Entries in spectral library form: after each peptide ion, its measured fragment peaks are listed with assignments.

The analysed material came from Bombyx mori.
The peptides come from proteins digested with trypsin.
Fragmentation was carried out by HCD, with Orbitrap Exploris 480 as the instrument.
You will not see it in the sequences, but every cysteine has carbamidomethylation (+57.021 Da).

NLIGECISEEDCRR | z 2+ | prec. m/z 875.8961
157.109 : 742 <y1-H2O>
175.119 : 7670 <y1>
183.113 : 868
186.076 : 831
200.140 : 9275 <a2>
223.108 : 1543
228.134 : 9971 <b2>
231.062 : 1360
233.165 : 10000
241.191 : 3352
246.128 : 770
251.103 : 1082
260.197 : 810
261.159 : 4229
262.156 : 3225
269.187 : 1825
289.120 : 1228
297.109 : 2558
300.083 : 3245
317.114 : 1546
318.093 : 5814
331.232 : 717
335.153 : 682
340.224 : 885
341.219 : 2430 <b3>
345.150 : 855
347.104 : 1067 <GEC internal>
348.120 : 1021
351.209 : 864
367.133 : 668
376.188 : 2273
435.153 : 992
436.156 : 1506
447.152 : 883
460.184 : 731
463.147 : 1519
464.152 : 2221
474.225 : 1033 <y3-NH3>
482.161 : 798
491.255 : 6283 <y3>
492.231 : 1305
495.239 : 712
502.263 : 1036
527.282 : 721 <b5>
528.170 : 939
533.243 : 939
551.258 : 894
561.239 : 1363
578.273 : 855
579.251 : 1795
586.295 : 816
589.367 : 1021
606.284 : 854 <y4>
610.261 : 863
612.760 : 2890 <y9²⁺>
696.315 : 767
705.798 : 1509 <y11²⁺>
714.322 : 934
735.329 : 839 <y5>
761.416 : 1066
762.335 : 3890 <y12²⁺>
818.872 : 752 <y13²⁺>
819.400 : 728
830.391 : 2726
831.416 : 671
832.426 : 750
843.385 : 667
857.405 : 885
858.420 : 5757
859.449 : 4571
866.447 : 1746
866.924 : 7722
867.390 : 9707 <p-NH3²⁺>
934.368 : 2969 <y7-NH3>
951.404 : 837 <y7>
999.481 : 882
1047.457 : 1133 <y8-NH3>
1118.543 : 2674
1207.497 : 1693 <y9-NH3>
1244.598 : 987
1260.560 : 786 <b11>
1288.598 : 880
1301.562 : 1034
1306.639 : 1441
1336.555 : 747 <y10-NH3>
1350.555 : 1109
1368.563 : 843
1377.674 : 2791
1392.584 : 854 <y11-H2O>
1393.554 : 5400 <y11-NH3>
1394.533 : 1841
1410.591 : 1096 <y11>
1479.543 : 784
1487.749 : 1181
1488.758 : 1369
1506.649 : 1154 <y12-NH3>
1576.689 : 1140 <b13>
1593.810 : 877
1594.717 : 1621
1595.698 : 743
ID confidence: near certain

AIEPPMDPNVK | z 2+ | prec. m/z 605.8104
126.055 : 214
129.066 : 1259
129.102 : 1255 <y1-H2O>
130.050 : 197
130.086 : 789 <y1-NH3>
136.076 : 377
146.060 : 240
147.076 : 621
147.113 : 1668 <y1>
153.103 : 165
157.134 : 10000 <a2>
158.060 : 192
158.093 : 375
167.119 : 161 <b2-H2O>
173.071 : 225
175.088 : 268
175.119 : 1623
181.097 : 1581
185.129 : 6170 <b2>
185.150 : 263
191.081 : 409
195.077 : 177
195.113 : 229 <PP internal>
199.108 : 794 <EP-CO internal>
201.066 : 190
201.105 : 308
203.085 : 196
209.092 : 1582 <EP-H2O internal>
212.103 : 977 <PN internal>
219.077 : 259
223.072 : 169
227.102 : 321 <EP internal>
228.294 : 158
233.164 : 188
235.118 : 189
240.098 : 1155
241.105 : 167
243.134 : 261 <IE internal>
246.182 : 639 <y2>
248.160 : 270
258.107 : 402
258.140 : 177
261.162 : 184
263.138 : 532
271.143 : 159
283.179 : 185
289.132 : 323
291.132 : 239
300.157 : 573
306.146 : 492
311.172 : 772 <PNV internal>
314.170 : 495 <b3>
319.140 : 242
326.149 : 201
327.204 : 207
337.186 : 158
344.128 : 1485 <PMD internal>
345.135 : 184
345.214 : 1994
357.186 : 183
360.168 : 353
360.223 : 269 <y3>
377.197 : 3764
392.189 : 162 <y7-NH3²⁺>
400.702 : 2852 <y7²⁺>
400.765 : 234
439.262 : 160
440.251 : 343 <y4-NH3>
441.181 : 3809 <PPMD internal>
449.229 : 5147 <y8²⁺>
449.308 : 267
450.224 : 188
455.262 : 246
456.250 : 428
457.277 : 7875 <y4>
475.199 : 204
506.203 : 155
552.213 : 163
555.227 : 223 <PMDPN internal>
572.306 : 1024 <y5>
586.358 : 223
588.285 : 328
589.296 : 155
596.769 : 164
652.274 : 866 <PPMDPN internal>
653.269 : 184
654.291 : 605 <PMDPNV internal>
703.345 : 1031 <y6>
723.355 : 613
733.427 : 409
734.434 : 550
751.345 : 748
769.359 : 253
772.407 : 169
800.399 : 6139 <y7>
879.433 : 398 <y8-H2O>
897.451 : 6301 <y8>
952.496 : 205
1008.488 : 575 <y9-H2O>
1026.491 : 505 <y9>
ID confidence: near certain